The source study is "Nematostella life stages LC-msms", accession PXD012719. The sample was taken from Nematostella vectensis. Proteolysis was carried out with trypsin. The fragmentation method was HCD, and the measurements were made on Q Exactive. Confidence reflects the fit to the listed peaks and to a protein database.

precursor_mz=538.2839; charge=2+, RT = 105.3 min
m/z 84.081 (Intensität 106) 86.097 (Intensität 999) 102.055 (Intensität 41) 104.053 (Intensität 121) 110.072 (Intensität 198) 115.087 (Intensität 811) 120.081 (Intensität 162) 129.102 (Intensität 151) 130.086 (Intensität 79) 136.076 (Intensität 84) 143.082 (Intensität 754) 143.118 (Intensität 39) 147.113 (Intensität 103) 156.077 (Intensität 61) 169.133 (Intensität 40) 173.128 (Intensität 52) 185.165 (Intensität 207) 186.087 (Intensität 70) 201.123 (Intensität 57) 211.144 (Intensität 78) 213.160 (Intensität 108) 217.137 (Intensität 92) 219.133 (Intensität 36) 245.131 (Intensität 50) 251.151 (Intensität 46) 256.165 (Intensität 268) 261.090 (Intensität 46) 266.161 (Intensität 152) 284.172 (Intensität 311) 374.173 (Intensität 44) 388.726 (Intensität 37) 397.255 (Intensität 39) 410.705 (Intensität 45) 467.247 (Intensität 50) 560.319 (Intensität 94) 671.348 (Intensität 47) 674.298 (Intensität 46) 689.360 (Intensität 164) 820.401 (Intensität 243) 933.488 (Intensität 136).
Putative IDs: {"(+43.01)-VLMEYIHK": "85%"}
Chemical formula: C49H78N12O13S | Error: +0.0 ppm | Bond coverage: 7 of 7 | From protein: Ribosomal protein L19 (NEMVEDRAFT_v1g248539, A7T1P0) | Species: Nematostella vectensis | Observed mass: 1074.553 Da
Peak labels: 86.097: immonium L/I; 115.087: a(1); 143.082: b(1); 284.172: y(2); 256.165: b(2); 820.401: y(6); 110.072: immonium H; 689.360: y(5); 266.161: y(2)-H2O; 129.102: y(1)-H2O; 933.488: y(7); 104.053: immonium M; 84.081: immonium K-NH3; 147.113: y(1); 560.319: y(4); 217.137: int LM-CO; 136.076: immonium Y; 130.086: y(1)-NH3; 467.247: y(7)++; 245.131: int LM; 671.348: y(5)-H2O; 251.151: int IH; 261.090: int ME; 410.705: y(6)++; 374.173: int LME; 102.055: immonium E; 397.255: y(3)